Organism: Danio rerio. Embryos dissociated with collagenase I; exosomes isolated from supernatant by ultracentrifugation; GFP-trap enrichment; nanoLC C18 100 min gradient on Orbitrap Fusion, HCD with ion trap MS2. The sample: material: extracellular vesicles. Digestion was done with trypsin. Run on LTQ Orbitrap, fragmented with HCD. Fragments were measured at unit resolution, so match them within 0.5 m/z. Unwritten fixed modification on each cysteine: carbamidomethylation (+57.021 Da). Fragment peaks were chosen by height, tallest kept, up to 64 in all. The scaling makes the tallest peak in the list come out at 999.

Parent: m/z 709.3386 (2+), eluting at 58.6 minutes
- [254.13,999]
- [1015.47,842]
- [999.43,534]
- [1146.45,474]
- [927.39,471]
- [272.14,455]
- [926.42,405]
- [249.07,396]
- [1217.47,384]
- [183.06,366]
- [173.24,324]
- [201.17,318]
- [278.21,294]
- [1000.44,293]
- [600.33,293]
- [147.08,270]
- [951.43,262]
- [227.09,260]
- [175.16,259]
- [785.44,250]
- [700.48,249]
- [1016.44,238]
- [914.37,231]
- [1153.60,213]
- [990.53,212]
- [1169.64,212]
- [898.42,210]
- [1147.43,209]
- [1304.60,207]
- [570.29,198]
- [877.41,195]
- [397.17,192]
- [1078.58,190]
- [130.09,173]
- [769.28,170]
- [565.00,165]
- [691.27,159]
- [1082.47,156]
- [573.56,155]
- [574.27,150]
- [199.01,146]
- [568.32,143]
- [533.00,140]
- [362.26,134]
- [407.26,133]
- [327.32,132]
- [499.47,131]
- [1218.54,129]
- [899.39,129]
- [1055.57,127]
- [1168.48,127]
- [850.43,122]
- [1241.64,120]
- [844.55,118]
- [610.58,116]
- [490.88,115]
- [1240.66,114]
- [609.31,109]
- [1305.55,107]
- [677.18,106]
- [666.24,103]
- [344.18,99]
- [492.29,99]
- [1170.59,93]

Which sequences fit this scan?
LSAMTENTYLM[+15.9949]K
Estimated confidence: very high, 98%
Other possibilities: n/a

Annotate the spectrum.
147.08 is y1; 407.26 is y3; 570.29 is y4; 785.44 is y6; 914.37 is y7; 1015.47 is y8; 1146.45 is y9; 1217.47 is y10; 609.31 is y10++; 1304.60 is y11; 201.17 is b2; 272.14 is b3; 130.09 is y1-NH3; 183.06 is b2-H2O; 254.13 is b3-H2O; 173.24 is a2; 700.48 is precursor-H2O++; 1016.44 is y8 isotope; 1147.43 is y9 isotope; 1218.54 is y10 isotope; 1305.55 is y11 isotope

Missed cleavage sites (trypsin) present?
It has none.